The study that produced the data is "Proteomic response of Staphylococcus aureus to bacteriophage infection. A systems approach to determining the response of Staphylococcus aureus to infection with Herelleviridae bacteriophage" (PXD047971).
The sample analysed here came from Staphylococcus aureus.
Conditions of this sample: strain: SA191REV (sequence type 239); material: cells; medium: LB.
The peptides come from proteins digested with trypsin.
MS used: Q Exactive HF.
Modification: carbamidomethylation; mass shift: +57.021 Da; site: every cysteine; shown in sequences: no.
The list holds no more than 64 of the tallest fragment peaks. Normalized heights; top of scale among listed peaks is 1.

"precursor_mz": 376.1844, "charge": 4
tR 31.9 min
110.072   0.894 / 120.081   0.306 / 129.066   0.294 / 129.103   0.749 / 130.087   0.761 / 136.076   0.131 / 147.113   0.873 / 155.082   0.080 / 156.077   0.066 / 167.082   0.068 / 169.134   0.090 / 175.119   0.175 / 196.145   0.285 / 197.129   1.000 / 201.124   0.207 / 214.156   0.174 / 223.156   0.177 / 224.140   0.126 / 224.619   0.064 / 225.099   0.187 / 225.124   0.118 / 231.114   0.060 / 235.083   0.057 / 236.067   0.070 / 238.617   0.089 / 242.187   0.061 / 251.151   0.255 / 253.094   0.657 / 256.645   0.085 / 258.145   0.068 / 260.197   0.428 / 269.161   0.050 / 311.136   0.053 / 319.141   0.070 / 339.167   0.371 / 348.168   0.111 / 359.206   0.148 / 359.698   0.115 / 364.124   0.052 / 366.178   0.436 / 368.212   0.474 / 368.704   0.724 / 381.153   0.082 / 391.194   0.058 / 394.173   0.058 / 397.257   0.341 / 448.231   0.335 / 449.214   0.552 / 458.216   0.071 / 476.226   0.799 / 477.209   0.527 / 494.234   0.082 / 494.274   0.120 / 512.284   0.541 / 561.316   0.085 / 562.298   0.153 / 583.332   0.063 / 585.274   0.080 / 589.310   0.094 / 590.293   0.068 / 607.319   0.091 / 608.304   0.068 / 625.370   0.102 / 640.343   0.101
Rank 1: IEDHVHSVGHSER
Estimated confidence: fairly confident
PTMs: none
Mass error: +1.0 ppm
Backbone bonds with an ion: 4 of 12
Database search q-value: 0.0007
Protein: Valine--tRNA ligase (valS, Q99TJ8)
Location: 334-346
Species: Staphylococcus aureus
Precursor neutral mass: 1500.708 Da
Ions assigned:
110.072   0.894 <imm. H> / 120.081   0.306 <unknown> / 129.066   0.294 <unknown> / 129.103   0.749 <unknown> / 130.087   0.761 <unknown> / 136.076   0.131 <unknown> / 147.113   0.873 <unknown> / 155.082   0.080 <unknown> / 156.077   0.066 <unknown> / 167.082   0.068 <unknown> / 169.134   0.090 <unknown> / 175.119   0.175 <y1> / 196.145   0.285 <unknown> / 197.129   1.000 <unknown> / 201.124   0.207 <unknown> / 214.156   0.174 <unknown> / 223.156   0.177 <unknown> / 224.140   0.126 <unknown> / 224.619   0.064 <unknown> / 225.099   0.187 <unknown> / 225.124   0.118 <b2-H2O> / 231.114   0.060 <unknown> / 235.083   0.057 <unknown> / 236.067   0.070 <unknown> / 238.617   0.089 <unknown> / 242.187   0.061 <unknown> / 251.151   0.255 <unknown> / 253.094   0.657 <unknown> / 256.645   0.085 <unknown> / 258.145   0.068 <unknown> / 260.197   0.428 <unknown> / 269.161   0.050 <unknown> / 311.136   0.053 <unknown> / 319.141   0.070 <unknown> / 339.167   0.371 <unknown> / 348.168   0.111 <unknown> / 359.206   0.148 <unknown> / 359.698   0.115 <unknown> / 364.124   0.052 <unknown> / 366.178   0.436 <b6 2+> / 368.212   0.474 <unknown> / 368.704   0.724 <unknown> / 381.153   0.082 <unknown> / 391.194   0.058 <y3> / 394.173   0.058 <unknown> / 397.257   0.341 <unknown> / 448.231   0.335 <unknown> / 449.214   0.552 <unknown> / 458.216   0.071 <unknown> / 476.226   0.799 <unknown> / 477.209   0.527 <b4-H2O> / 494.234   0.082 <unknown> / 494.274   0.120 <unknown> / 512.284   0.541 <unknown> / 561.316   0.085 <unknown> / 562.298   0.153 <unknown> / 583.332   0.063 <unknown> / 585.274   0.080 <y5> / 589.310   0.094 <unknown> / 590.293   0.068 <unknown> / 607.319   0.091 <unknown> / 608.304   0.068 <unknown> / 625.370   0.102 <unknown> / 640.343   0.101 <unknown>